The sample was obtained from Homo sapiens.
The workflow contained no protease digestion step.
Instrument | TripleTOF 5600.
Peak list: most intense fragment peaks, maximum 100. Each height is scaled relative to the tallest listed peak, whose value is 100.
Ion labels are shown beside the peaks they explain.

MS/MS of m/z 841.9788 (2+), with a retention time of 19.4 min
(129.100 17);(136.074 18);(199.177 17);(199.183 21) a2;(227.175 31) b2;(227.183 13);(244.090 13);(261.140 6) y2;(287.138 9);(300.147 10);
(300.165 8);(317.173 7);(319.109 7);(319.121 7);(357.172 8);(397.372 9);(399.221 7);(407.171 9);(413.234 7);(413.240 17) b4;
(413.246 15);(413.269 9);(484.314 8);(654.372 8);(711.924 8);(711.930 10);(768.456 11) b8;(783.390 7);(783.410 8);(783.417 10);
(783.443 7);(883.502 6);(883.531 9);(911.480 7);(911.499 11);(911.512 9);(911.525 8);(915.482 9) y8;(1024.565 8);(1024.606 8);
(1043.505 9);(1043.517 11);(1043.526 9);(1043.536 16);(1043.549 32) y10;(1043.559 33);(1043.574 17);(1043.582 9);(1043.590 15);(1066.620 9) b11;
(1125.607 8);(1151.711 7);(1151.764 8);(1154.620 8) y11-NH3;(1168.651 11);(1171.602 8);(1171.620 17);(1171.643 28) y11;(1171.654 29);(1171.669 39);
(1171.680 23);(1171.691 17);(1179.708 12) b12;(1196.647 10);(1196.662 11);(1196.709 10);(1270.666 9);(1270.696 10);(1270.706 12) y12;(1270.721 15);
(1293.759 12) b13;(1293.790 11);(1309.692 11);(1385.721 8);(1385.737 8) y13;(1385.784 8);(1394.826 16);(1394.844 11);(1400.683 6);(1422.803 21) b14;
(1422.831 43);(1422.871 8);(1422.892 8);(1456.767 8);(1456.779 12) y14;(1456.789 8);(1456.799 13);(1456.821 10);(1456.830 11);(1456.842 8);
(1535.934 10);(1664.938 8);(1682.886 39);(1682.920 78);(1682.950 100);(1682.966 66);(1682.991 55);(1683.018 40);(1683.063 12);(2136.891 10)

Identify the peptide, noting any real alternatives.
LLADVKGARAALNEIE - 99%